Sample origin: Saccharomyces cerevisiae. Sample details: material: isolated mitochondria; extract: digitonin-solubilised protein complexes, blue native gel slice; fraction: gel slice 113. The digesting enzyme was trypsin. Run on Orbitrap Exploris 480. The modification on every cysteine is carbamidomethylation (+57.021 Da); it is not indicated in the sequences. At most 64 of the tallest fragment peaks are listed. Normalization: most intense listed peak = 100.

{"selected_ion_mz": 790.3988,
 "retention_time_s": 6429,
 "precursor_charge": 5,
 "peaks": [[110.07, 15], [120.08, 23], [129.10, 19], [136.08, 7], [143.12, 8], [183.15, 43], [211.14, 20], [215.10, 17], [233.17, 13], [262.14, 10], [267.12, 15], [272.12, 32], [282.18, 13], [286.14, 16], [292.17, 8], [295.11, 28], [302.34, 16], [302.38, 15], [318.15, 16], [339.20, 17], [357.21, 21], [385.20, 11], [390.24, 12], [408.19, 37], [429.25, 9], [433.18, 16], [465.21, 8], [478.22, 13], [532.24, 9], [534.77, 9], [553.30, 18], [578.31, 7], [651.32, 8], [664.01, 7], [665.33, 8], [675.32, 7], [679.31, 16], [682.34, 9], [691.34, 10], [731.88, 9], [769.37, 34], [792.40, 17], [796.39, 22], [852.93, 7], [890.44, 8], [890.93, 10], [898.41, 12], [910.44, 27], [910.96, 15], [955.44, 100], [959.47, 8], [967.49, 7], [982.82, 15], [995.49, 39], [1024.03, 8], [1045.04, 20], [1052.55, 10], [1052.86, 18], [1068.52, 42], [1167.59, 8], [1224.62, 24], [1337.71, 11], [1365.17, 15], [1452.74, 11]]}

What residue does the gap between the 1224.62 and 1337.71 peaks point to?
The peaks are 113.09 apart, matching leucine or isoleucine (L/I) with residue mass 113.08.

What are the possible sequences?
VDGLM(ox)FIPIAFTSDHIETLHEIDLGVIGESEYKDK [0.99]

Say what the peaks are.
262.14,y2 +DK
390.24,y3 +K
553.30,y4 +Y
682.34,y5 +E
769.37,y6 +S
898.41,y7 +E
955.44,y8 +G
478.22,y8^2
1068.52,y9 +I
534.77,y9^2
1167.59,y10 +V
1224.62,y11 +G
1337.71,y12 +L
1452.74,y13 +D
982.82,y26^3
1052.86,y28^3 +PI
215.10,b2 +VD
272.12,b3 +G
532.24,b5 +LM(ox)
679.31,b6 +F
792.40,b7 +I
129.10,y1-H2O
651.32,a6
183.15,IP-CO internal
211.14,IP internal
267.12,M(ox)F-CO internal
282.18,PIA internal
286.14,DGL internal
292.17,YK internal
295.11,M(ox)F internal
318.15,GLM(ox) internal
408.19,LM(ox)F internal
433.18,DGLM(ox) internal
110.07,imm. H
120.08,imm. F
136.08,imm. Y

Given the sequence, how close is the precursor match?
We calculate m/z 790.3983, so the error is +0.7 ppm.